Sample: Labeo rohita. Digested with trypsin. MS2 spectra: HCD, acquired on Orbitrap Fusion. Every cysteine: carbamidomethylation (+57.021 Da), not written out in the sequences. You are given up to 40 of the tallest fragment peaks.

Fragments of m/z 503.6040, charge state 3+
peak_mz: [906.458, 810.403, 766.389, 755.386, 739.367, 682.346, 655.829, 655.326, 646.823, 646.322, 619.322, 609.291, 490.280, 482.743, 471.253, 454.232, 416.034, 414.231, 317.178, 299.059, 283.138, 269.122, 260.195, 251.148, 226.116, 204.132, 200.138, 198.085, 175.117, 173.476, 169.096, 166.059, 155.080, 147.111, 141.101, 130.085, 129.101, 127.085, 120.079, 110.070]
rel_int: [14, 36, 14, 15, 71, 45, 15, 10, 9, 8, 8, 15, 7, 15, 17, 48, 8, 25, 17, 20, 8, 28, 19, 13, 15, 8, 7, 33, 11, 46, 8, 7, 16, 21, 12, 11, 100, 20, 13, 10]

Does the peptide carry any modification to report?
The answer is no.

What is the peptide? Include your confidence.
AKESAQKFETELK [0.99]

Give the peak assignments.
129.101 y1-H2O; 147.111 y1; 260.195 y2; 655.829 y11++ isotope; 766.389 y6; 120.079 imm. F; 130.085 y1-NH3; 655.326 y11++; 646.823 y11-NH3++; 646.322 y11-H2O++; 619.322 y5; 200.138 b2; 490.280 y4